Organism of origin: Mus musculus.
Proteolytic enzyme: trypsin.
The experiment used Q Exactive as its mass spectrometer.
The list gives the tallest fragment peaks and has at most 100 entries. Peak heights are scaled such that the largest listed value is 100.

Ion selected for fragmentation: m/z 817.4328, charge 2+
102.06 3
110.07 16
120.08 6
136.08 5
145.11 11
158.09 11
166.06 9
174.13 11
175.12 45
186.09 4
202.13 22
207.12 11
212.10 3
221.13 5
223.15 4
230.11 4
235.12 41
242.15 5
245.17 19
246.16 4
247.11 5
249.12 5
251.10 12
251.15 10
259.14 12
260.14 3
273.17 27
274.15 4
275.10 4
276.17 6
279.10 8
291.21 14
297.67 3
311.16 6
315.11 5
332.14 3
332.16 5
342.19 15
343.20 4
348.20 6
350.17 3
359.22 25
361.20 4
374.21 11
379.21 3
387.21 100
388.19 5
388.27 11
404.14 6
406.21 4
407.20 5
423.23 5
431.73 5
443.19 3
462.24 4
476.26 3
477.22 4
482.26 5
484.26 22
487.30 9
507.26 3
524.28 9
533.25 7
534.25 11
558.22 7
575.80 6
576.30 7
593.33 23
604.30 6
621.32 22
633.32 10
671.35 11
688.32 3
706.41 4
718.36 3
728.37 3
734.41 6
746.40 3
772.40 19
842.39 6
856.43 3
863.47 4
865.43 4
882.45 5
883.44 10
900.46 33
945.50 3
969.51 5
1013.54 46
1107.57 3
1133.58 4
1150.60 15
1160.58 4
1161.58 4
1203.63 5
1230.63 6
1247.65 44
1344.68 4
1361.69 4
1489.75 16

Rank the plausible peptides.
[iTRAQ4plex]-GANPHLQTFTFTR
Confidence: almost certain

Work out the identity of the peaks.
387.21 = b3, 1013.54 = y8, 175.12 = y1, 1247.65 = y10, 235.12 = internal PH, 900.46 = y7, 273.17 = b2, 359.22 = a3, 593.33 = a5, 621.32 = b5, 484.26 = b4, 202.13 = b1, 245.17 = a2, 772.40 = y6, 110.07 = imm H, 1150.60 = y9, 259.14 = y2-NH3, 671.35 = y5, 145.11 = tag ion, 174.13 = a1, 158.09 = y1-NH3, 207.12 = internal PH-CO, 883.44 = y7-NH3, 251.15 = internal HL, 524.28 = y4, 576.30 = y9^2 13C, 604.30 = b5-NH3, 348.20 = internal PHL, 120.08 = imm F, 734.41 = b6, 1230.63 = y10-NH3, 575.80 = y9^2, 276.17 = y2, 332.16 = internal TFT-H2O, 242.15 = internal LQ, 221.13 = internal TF-CO, 423.23 = y3, 882.45 = y7-H2O, 249.12 = internal TF, 482.26 = b8^2, 431.73 = b7^2, 406.21 = y3-NH3, 706.41 = a6, 223.15 = internal HL-CO, 1344.68 = y11-NH3, 462.24 = internal NPHL, 230.11 = internal QT, 1361.69 = y11, 1133.58 = y9-NH3, 343.20 = internal LQT, 186.09 = internal AN, 379.21 = internal HLQ, 945.50 = b8-H2O, 476.26 = internal PHLQ, 212.10 = internal NP, 507.26 = y4-NH3, 350.17 = internal TFT

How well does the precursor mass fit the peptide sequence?
The deviation from the calculated m/z of 817.4320 is +1.0 ppm.